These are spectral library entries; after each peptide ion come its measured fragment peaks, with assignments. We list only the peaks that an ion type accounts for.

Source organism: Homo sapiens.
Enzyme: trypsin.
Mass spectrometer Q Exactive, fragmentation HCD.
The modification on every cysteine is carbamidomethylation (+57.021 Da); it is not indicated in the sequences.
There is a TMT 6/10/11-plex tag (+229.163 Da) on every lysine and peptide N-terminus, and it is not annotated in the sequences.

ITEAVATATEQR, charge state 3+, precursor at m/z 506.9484
    145.10 / 0.07 = internal AT-CO
    155.08 / 0.07 = internal AT-H2O
    158.09 / 0.04 = y1-NH3
    173.09 / 0.07 = internal AT
    175.12 / 0.13 = y1
    213.09 / 0.01 = internal TE-H2O
    230.17 / 0.21 = cleaved tag
    231.10 / 0.02 = internal TE
    285.17 / 0.01 = y2-H2O
    286.15 / 0.09 = y2-NH3
    293.65 / 0.01 = y5-H2O(2+)
    303.18 / 0.28 = y2
    315.26 / 0.07 = a1
    343.25 / 0.13 = b1
    344.17 / 0.01 = y6-H2O(2+)
    359.16 / 0.01 = internal TEQ
    403.18 / 0.01 = internal TATE
    414.21 / 0.01 = y3-H2O
    426.29 / 0.06 = b2-H2O
    432.22 / 0.08 = y3
    444.30 / 0.12 = b2
    516.24 / 0.03 = y4-NH3
    533.27 / 0.26 = y4
    545.35 / 0.11 = a3
    555.33 / 0.04 = b3-H2O
    573.34 / 0.79 = b3
    586.29 / 0.04 = y5-H2O
    604.30 / 0.21 = y5
    616.39 / 0.12 = a4
    626.37 / 0.01 = b4-H2O
    644.38 / 1.00 = b4
    687.34 / 0.05 = y6-H2O
    705.35 / 0.23 = y6
    715.45 / 0.05 = a5
    725.44 / 0.01 = b5-H2O
    743.45 / 0.27 = b5
    758.38 / 0.16 = y7-H2O
    776.39 / 0.20 = y7
    814.49 / 0.06 = b6
    897.53 / 0.03 = b7-H2O
P(correct): 0.99

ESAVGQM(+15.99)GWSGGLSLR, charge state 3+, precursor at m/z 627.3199
    158.09 / 0.05 = y1-NH3
    159.09 / 0.56 = imm W
    173.13 / 0.04 = internal LS-CO
    175.12 / 0.36 = y1
    186.09 / 0.17 = internal GQ
    201.12 / 0.04 = internal LS
    202.08 / 0.03 = internal SGG
    205.06 / 0.08 = internal M(+15.99)G
    230.17 / 0.64 = cleaved tag
    271.18 / 0.04 = y2-NH3
    288.20 / 0.05 = y2
    345.20 / 0.17 = y7(2+)
    358.21 / 0.03 = y3-NH3
    359.21 / 0.15 = b1
    375.23 / 0.04 = y3
    418.25 / 0.04 = a2
    446.24 / 0.21 = b2
    489.29 / 0.20 = a3
    499.27 / 0.04 = b3-H2O
    517.28 / 0.95 = b3
    588.36 / 0.16 = a4
    602.36 / 0.49 = y6
    616.35 / 0.78 = b4
    671.39 / 0.05 = y7-H2O
    673.37 / 0.33 = b5
    689.39 / 1.00 = y7
    773.44 / 0.12 = a6
    801.43 / 0.38 = b6
    875.48 / 0.15 = y8
    884.47 / 0.03 = b7-CH4SO
    932.50 / 0.41 = y9
    941.50 / 0.05 = b8-CH4SO
    1005.49 / 0.12 = b8
    1015.53 / 0.12 = y10-CH4SO
P(correct): 0.99

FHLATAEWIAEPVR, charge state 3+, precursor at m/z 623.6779
    120.08 / 0.03 = imm F
    145.10 / 0.04 = internal AT-CO
    155.08 / 0.01 = internal AT-H2O
    157.13 / 0.02 = internal LA-CO
    158.09 / 0.03 = y1-NH3
    159.09 / 0.39 = imm W
    169.13 / 0.09 = internal PV-CO
    173.09 / 0.08 = internal AT
    175.12 / 0.23 = y1
    185.13 / 0.04 = internal LA
    197.13 / 0.08 = internal PV
    201.09 / 0.06 = internal AE
    230.17 / 0.24 = cleaved tag
    257.16 / 0.03 = y2-NH3
    257.65 / 0.19 = b2(2+)
    272.18 / 0.08 = internal WI-CO
    288.13 / 0.03 = internal EW-CO
    298.12 / 0.02 = internal EW-H2O
    298.14 / 0.02 = internal AEP
    300.17 / 0.01 = internal WI
    302.13 / 0.03 = internal TAE
    314.19 / 0.25 = b3(2+)
    316.13 / 0.04 = internal EW
    349.24 / 0.07 = a1
    349.71 / 0.22 = b4(2+)
    353.23 / 0.02 = y3-H2O
    354.21 / 0.31 = y3-NH3
    371.21 / 0.01 = internal WIA
    371.24 / 0.46 = y3
    377.24 / 0.25 = b1
    387.17 / 0.03 = internal AEW
    391.23 / 0.63 = b5-H2O(2+)
    400.24 / 0.11 = b5(2+)
    426.75 / 0.10 = b6-H2O(2+)
    435.75 / 0.07 = b6(2+)
    482.27 / 0.04 = y4-H2O
    486.30 / 0.13 = a2
    491.27 / 0.01 = b7-H2O(2+)
    500.28 / 0.15 = y4
    514.30 / 1.00 = b2
    571.32 / 0.56 = y5
    599.39 / 0.05 = a3
    627.38 / 0.20 = b3
    684.40 / 0.32 = y6
    698.42 / 0.17 = b4
    771.47 / 0.01 = a5
    781.46 / 0.03 = b5-H2O
    799.47 / 0.06 = b5
    852.49 / 0.03 = b6-H2O
    870.49 / 0.23 = y7
    971.55 / 0.03 = a7
    981.52 / 0.05 = y8-H2O
    999.54 / 0.22 = b7
    1070.56 / 0.08 = y9
    1171.61 / 0.07 = y10
    1185.62 / 0.01 = b8
    1242.65 / 0.03 = y11
P(correct): 0.99

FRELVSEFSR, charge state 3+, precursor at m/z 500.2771
    120.08 / 1.00 = imm F
    158.09 / 0.11 = y1-NH3
    175.12 / 0.25 = y1
    230.17 / 0.68 = cleaved tag
    245.12 / 0.10 = y2-NH3
    262.15 / 0.04 = y2
    267.17 / 0.09 = b2(2+)
    323.18 / 0.02 = b3-NH3(2+)
    331.69 / 0.06 = b3(2+)
    377.24 / 0.06 = b1
    388.24 / 0.09 = b4(2+)
    392.19 / 0.08 = y3-NH3
    409.22 / 0.18 = y3
    437.77 / 0.05 = b5(2+)
    481.29 / 0.07 = b6(2+)
    494.28 / 0.02 = precursor-H2O(3+)
    516.31 / 0.12 = b2-NH3
    536.80 / 0.02 = b7-H2O(2+)
    538.26 / 0.07 = y4
    545.81 / 0.29 = b7(2+)
    607.28 / 0.02 = y5-H2O
    619.34 / 0.05 = b8(2+)
    625.29 / 0.45 = y5
    645.36 / 0.44 = b3-NH3
    724.36 / 0.17 = y6
    758.44 / 0.15 = b4-NH3
    837.45 / 0.07 = y7
    966.49 / 0.06 = y8
    1062.61 / 0.02 = a7
    1090.61 / 0.03 = b7
P(correct): 0.99